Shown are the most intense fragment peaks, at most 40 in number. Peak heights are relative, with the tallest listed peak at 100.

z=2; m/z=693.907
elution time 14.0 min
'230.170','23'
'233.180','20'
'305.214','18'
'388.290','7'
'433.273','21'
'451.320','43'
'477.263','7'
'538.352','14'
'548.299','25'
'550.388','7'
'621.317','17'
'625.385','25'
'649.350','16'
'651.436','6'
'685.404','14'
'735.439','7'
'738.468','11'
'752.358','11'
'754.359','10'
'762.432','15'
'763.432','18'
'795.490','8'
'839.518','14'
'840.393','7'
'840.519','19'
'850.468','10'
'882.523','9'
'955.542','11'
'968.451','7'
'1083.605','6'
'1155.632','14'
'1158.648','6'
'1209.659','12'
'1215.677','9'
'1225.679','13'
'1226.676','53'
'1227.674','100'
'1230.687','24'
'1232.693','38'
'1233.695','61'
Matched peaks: 305.214 cleaved tag, 433.273 b1, 451.320 y1, 538.352 y2, 548.299 b2, 625.385 y3, 649.350 b3, 738.468 y4, 762.432 b4, 839.518 y5
ID: (tmtpro)-QDTISSK(tmtpro)
Estimated confidence: 99%
PTMs: a TMTpro tag on the N-terminus and a TMTpro tag on K7 | Share of listed intensity explained: 27% | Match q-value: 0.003 | Source protein: Albumin (ALB, P02769) | Position in protein: 291-297 | Organism: Bos taurus | Peptide ends: one end was not made by the enzyme | Residues whose order the peaks leave open: none

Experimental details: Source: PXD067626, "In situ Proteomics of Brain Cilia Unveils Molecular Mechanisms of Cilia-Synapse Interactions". Sample: Mus musculus. Experimental condition: extract: streptavidin-enriched biotinylated proteins; fraction: fraction 5. Digested with trypsin. Method used for fragmentation: HCD.